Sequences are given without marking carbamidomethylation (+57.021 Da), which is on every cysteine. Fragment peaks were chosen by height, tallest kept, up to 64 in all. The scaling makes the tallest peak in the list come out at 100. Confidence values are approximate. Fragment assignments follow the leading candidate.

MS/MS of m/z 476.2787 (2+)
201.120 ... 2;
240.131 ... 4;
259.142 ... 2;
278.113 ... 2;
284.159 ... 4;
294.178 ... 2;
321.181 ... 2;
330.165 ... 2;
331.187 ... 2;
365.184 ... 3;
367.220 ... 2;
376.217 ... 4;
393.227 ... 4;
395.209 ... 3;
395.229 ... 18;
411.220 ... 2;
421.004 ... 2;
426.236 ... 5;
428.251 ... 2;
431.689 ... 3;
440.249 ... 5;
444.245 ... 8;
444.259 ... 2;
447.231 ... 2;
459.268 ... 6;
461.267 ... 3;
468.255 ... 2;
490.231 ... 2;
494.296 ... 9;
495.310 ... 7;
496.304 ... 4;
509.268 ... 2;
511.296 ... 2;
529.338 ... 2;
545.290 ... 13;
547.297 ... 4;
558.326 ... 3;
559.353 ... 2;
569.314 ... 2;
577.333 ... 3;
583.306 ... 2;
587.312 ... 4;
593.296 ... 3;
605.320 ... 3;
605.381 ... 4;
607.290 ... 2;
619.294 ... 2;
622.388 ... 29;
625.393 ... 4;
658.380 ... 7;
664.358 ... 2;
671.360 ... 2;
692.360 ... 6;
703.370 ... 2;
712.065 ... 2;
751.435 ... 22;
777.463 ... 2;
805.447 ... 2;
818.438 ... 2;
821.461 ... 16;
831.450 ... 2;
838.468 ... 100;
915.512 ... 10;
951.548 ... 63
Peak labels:
ion	m/z
y2	294.178
y3	395.229
y4	494.296
y5	622.388
y6	751.435
y6 2+	376.217
y7	838.468
b2	201.120
b3	330.165
b6	658.380
b7	805.447
y6-H2O 2+	367.220
y7-NH3 2+	411.220
b4-H2O	440.249
b6-NH3 2+	321.181
precursor	951.548
internal SEKV	444.245
Peptide call: ISEKVTFK (prob. 99%)
Formula: C44H74N10O13
Calculated mass: 950.5437 Da
Precursor error: -0.9 ppm
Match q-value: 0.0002
Protein match: Outer membrane receptor proteins, mostly Fe transport (SAMN05444388_101690, A0A1M5H4G5)
Residues: 401-408

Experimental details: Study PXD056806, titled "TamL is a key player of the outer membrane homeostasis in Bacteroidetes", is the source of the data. The origin of the sample is Flavobacterium johnsoniae. The sample: medium: CYE medium. Protease: trypsin. Source instrument: timsTOF Pro.